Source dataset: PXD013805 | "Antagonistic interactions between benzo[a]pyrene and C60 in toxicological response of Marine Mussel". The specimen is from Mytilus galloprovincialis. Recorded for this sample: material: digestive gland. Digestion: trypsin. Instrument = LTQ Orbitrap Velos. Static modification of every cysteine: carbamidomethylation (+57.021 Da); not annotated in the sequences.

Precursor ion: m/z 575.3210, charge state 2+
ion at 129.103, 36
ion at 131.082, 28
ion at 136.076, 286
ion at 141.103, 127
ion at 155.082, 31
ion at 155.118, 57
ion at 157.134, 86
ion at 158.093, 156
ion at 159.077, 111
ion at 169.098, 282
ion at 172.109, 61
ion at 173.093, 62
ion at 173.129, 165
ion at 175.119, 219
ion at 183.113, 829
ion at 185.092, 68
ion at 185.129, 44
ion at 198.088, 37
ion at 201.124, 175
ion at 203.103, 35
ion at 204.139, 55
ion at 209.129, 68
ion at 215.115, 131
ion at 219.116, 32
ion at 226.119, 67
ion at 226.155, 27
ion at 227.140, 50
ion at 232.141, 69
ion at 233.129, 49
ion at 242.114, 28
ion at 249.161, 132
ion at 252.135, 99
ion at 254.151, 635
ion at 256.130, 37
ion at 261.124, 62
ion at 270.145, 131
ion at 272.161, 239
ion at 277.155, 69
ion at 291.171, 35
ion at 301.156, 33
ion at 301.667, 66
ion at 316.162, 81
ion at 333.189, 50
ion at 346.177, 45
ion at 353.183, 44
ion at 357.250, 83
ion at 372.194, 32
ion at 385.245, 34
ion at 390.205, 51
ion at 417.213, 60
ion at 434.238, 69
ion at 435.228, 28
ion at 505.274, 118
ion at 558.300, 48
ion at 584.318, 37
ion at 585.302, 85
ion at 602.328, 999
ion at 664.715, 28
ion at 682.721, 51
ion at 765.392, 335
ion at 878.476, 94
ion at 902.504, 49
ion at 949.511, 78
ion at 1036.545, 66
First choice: LSALYPATTGR
Probability: 99%
Mods: none; Precursor error: +7.4 ppm; Intensity explained: 87%; Bond coverage: 10 of 10; Protein match: Peroxiredoxin 6, 1-Cys peroxiredoxin (MGAL_10B004040, A0A8B6FA66); Position in protein: 149-159; Organism: Mytilus galloprovincialis; Measured neutral mass: 1148.627 Da; Residues whose order the peaks leave open: none
Annotated peaks:
131.082	int(SA-CO)
136.076	Y immonium
141.103	int(PA-CO)
155.082	int(AT-H2O)
157.134	int(AL-CO)
158.093	y1-NH3
159.077	int(SA)
169.098	int(PA)
173.093	int(AT)
173.129	a2
175.119	y1
183.113	b2-H2O
185.092	int(TT-H2O)
185.129	int(AL)
201.124	b2
203.103	int(TT)
215.115	y2-NH3
232.141	y2
233.129	int(YP-CO)
249.161	int(LY-CO)
252.135	int(PAT-H2O)
254.151	b3-H2O
261.124	int(YP)
270.145	int(PAT)
272.161	b3
277.155	int(LY)
301.667	y6 2+
316.162	y3-NH3
333.189	y3
357.250	a4
385.245	b4
417.213	y4-NH3
434.238	y4
435.228	int(SALY)
505.274	y5
584.318	y6-H2O
585.302	y6-NH3
602.328	y6
765.392	y7
878.476	y8
949.511	y9
1036.545	y10